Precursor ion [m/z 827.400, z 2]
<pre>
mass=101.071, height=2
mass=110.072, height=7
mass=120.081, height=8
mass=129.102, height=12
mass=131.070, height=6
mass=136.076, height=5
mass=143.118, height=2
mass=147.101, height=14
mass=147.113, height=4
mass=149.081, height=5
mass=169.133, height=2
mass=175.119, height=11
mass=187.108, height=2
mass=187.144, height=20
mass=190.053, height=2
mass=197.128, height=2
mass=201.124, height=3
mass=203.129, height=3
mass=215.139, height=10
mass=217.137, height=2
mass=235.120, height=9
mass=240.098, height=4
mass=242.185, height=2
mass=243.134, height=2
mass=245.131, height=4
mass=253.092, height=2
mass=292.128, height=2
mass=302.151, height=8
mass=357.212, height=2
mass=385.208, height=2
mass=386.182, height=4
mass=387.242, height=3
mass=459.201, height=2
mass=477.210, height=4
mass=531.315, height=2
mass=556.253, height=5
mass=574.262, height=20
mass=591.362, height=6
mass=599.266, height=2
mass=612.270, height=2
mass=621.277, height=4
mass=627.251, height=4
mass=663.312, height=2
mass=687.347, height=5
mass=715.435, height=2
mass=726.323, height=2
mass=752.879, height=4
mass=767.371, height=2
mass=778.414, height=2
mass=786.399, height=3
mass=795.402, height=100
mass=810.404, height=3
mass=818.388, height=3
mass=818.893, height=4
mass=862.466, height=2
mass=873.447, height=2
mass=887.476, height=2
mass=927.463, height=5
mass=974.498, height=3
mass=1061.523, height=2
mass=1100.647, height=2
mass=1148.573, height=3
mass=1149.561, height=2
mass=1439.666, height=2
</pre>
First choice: TLSGFSSTSVLPHTGY, 90%
Chemical formula: C74H112N18O25 | Matched intensity: 29% | Protein match: U4/U6 small nuclear ribonucleoprotein Prp31 (PRPF31, Q8WWY3) | Residues: 258-273 | Taxon: Homo sapiens | Precursor neutral mass: 1652.785 Da | Termini: one end was not made by the enzyme
Peak labels: 187.14 = a2 | 574.26 = y5 | 215.14 = b2 | 120.08 = imm(F) | 110.07 = imm(H) | 136.08 = imm(Y) | 687.35 = y6 | 556.25 = y5-H2O | 477.21 = y4 | 818.89 = parent-NH3(2+) | 974.50 = y9 | 1148.57 = y11 | 873.45 = y8 | 292.13 = int. SGF | 1061.52 = y10 | 197.13 = b2-H2O | 1439.67 = y14 | 459.20 = y4-H2O

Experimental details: Organism(s): Homo sapiens. Sample details: strain: HEK293T; material: cell lysate; extract: anti-FLAG immunoprecipitate, 3×FLAG peptide eluate; time: 48 h after transfection. Enzyme used for proteolysis: trypsin. How were the spectra acquired? On Q Exactive HF, using HCD.